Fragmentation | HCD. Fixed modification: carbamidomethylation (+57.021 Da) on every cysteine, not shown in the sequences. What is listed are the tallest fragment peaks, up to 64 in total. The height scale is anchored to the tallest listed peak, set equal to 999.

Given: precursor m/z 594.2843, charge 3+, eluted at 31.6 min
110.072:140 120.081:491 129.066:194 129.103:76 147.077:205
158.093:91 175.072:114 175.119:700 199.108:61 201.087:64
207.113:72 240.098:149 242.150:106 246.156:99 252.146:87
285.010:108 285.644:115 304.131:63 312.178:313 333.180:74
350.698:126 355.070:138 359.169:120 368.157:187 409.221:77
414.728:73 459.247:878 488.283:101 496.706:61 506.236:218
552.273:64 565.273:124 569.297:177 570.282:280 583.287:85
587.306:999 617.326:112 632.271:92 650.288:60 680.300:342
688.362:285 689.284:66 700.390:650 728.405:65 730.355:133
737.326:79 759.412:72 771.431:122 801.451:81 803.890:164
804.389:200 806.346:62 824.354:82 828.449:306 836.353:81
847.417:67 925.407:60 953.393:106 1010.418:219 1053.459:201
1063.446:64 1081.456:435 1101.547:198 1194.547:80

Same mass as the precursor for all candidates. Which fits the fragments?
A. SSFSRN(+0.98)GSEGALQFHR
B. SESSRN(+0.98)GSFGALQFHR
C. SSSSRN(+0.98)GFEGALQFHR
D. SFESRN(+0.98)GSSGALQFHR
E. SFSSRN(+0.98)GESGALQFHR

Candidate A.

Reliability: secure
Peaks accounted for: y4 (587.306), y3 (459.247), y1 (175.119), y5 (700.390), F immonium (120.081), b11 (1081.456), b6 (680.300), y2 (312.178), y7 (828.449), y4-NH3 (570.282), b10 (1010.418), int. FSRN(+0.98) (506.236), a2 (147.077), a11 (1053.459), y14(2+) 13C (804.389), y10 (1101.547), int. GA (129.066), y4-H2O (569.297), y14(2+) (803.890), H immonium (110.072), y13(2+) (730.355), y5(2+) (350.698), b5 (565.273), y6 (771.431), int. SRN(+0.98) (359.169), y4-NH3(2+) (285.644), b2 (175.072), int. LQ (242.150), b9 (953.393), y1-NH3 (158.093), b8 (824.354), b12 (1194.547), b7 (737.326), y7(2+) (414.728), b11-H2O (1063.446), b3-H2O (304.131), b8-H2O (806.346), b10-H2O(2+) (496.706), a9 (925.407)